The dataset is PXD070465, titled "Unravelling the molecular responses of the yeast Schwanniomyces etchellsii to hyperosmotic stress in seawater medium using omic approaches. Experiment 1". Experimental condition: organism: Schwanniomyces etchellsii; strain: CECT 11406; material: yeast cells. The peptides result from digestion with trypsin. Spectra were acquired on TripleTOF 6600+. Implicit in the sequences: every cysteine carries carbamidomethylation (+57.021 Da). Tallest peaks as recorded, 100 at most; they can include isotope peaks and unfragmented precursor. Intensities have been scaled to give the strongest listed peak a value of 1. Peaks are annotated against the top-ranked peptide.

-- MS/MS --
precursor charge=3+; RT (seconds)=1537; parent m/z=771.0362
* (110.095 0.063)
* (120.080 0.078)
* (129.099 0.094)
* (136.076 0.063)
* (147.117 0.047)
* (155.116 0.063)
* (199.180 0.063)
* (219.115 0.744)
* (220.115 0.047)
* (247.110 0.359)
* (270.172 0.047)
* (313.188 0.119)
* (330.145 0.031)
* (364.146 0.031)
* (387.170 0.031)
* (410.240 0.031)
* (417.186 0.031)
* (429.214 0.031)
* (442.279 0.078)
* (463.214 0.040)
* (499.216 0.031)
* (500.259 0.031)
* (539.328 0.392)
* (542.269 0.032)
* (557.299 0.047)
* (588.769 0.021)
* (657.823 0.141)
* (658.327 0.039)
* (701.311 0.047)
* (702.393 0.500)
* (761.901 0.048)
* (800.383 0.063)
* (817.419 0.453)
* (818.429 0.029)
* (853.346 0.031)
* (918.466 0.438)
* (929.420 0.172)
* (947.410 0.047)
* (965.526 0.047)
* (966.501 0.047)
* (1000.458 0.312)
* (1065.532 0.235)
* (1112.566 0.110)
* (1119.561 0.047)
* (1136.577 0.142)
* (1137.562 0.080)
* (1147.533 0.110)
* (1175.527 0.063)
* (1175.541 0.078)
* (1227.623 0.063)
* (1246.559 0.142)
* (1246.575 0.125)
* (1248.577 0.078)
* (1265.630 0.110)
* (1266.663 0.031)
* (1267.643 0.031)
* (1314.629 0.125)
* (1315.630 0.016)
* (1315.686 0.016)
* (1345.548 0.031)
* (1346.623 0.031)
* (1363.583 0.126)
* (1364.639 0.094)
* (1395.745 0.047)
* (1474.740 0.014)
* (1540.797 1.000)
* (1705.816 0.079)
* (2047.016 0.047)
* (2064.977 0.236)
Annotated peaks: y4 = 442.279 | y5 +P = 539.328 | y5 2+ = 270.172 | y6 +Y = 702.393 | y7 +D = 817.419 | y8 +T = 918.466 | y9 +F = 1065.532 | y10 +A = 1136.577 | y11 +E = 1265.630 | y18 = 2064.977 | b2 +M(+15.99)V = 247.110 | b8 = 947.410 | b10 +VE = 1175.527 | b11 +A = 1246.559 | y7-NH3 = 800.383 | y10-NH3 = 1119.561 | y11-NH3 = 1248.577 | b5-NH3 = 542.269 | a2 = 219.115 | a10 = 1147.533 | int PSK = 313.188 | int PSKP = 410.240 | int PSKPMC = 701.311 | Imm-F = 120.080 | Imm-Y = 136.076 | y7 isotope = 818.429
First choice: M(+15.99)VPSKPMCVEAFTDYPPLGR
Posterior probability: 0.95
Modifications: oxidation on M1
Calculated monoisotopic mass: 2310.0847 Da
Precursor error: +0.9 ppm
Backbone bonds with an ion: 10 of 19
Order not fixed by the main ion series: M1-V2, P3-C8, P17-R20